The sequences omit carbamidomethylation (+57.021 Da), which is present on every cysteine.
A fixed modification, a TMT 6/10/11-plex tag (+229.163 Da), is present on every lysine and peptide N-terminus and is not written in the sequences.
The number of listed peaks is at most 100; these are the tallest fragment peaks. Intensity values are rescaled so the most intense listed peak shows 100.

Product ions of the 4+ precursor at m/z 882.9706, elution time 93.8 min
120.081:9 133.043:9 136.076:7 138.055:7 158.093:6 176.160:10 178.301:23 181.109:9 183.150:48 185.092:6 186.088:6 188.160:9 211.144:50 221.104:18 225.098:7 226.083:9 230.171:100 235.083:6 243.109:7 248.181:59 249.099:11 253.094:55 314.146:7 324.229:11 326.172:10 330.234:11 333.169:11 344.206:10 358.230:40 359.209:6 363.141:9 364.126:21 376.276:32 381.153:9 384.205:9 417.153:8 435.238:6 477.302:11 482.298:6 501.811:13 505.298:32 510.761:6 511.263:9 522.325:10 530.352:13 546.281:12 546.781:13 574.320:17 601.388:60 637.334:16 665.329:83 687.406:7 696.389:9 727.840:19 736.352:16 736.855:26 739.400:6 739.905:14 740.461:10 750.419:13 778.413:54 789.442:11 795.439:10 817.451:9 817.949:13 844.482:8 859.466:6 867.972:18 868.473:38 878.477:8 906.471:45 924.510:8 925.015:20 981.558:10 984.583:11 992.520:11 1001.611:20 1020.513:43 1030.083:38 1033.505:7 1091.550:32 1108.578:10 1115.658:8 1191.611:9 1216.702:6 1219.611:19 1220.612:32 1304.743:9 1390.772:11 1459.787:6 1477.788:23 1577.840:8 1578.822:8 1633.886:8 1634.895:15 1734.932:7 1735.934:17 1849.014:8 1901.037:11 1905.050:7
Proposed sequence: QFCLQNAQHDPLLTGVSSSTNPFRPQK 0.99
Mass error: +5.2 ppm
Cleavages seen: 19 of 26
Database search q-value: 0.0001
Source protein: Guanine nucleotide-binding protein G(I)/G(S)/G(O) subunit gamma-5 (Gng5, Q80SZ7)
Stretches of unproven order: H9-D10, P11-L12, G15-V16, P22-R24, P25-Q26
Peak identities: 120.08 immonium F; 133.04 immonium C(cam); 230.17 cleaved tag; 314.15 QNA internal; 324.23 PLL internal; 326.17 DPL internal; 330.23 a1; 358.23 b1; 376.28 y1; 381.15 QHD internal; 477.30 a2; 482.30 PLLTG internal; 505.30 b2; 601.39 y3; 637.33 a3; 665.33 b3; 727.84 b10-NH3²⁺; 736.35 b10²⁺; 736.86 b10²⁺ iso1; 739.40 y11²⁺; 740.46 y4-NH3; 750.42 a4; 778.41 b4; 817.45 y13²⁺; 817.95 y13²⁺ iso1; 859.47 y14-NH3²⁺; 867.97 y14²⁺; 878.48 a5; 906.47 b5; 924.51 y15²⁺; 984.58 y6-NH3; 992.52 a6; 1001.61 y6; 1020.51 b6; 1091.55 b7; 1115.66 y7; 1191.61 a8; 1216.70 y8; 1219.61 b8; 1390.77 y10; 1459.79 y11-H2O; 1477.79 y11; 1633.89 y13; 1634.90 y13 iso1; 1734.93 y14

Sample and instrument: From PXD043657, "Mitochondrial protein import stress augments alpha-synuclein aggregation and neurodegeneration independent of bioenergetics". Species: Mus musculus. Enzyme: trypsin. Spectra from Orbitrap Fusion Lumos.